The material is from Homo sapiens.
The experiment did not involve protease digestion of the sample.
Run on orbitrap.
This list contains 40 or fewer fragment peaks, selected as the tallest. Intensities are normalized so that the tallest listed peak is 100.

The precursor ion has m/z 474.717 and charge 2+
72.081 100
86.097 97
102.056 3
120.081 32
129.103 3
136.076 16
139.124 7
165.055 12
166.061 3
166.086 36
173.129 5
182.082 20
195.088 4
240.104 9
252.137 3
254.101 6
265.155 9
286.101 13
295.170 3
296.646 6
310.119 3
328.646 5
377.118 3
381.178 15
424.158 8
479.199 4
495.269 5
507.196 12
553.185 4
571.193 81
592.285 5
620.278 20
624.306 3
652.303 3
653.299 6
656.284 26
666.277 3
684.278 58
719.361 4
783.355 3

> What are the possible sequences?
GHDGGM(ox)IVF [99%]

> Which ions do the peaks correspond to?
imm(V) 72.081, imm(L/I) 86.097, b6 571.193, b7 684.278, y1 166.086, imm(F) 120.081, a7 656.284, b7-CH4SO 620.278, b6++ 286.101, b6-CH4SO 507.196, y2 265.155, b5 424.158, b6-H2O 553.185, b2 195.088, b3 310.119

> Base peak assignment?
Ion: imm(V). m/z: 72.081. Corresponds to the immonium ion of valine.

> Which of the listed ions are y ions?
y1 and y2.

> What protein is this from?
Coatomer subunit alpha (COPA, P53621), residues 309 to 317.

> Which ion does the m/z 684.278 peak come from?
The identity of the m/z 684.278 peak is b7: the first 7 residues (GHDGGMI), charge 1+.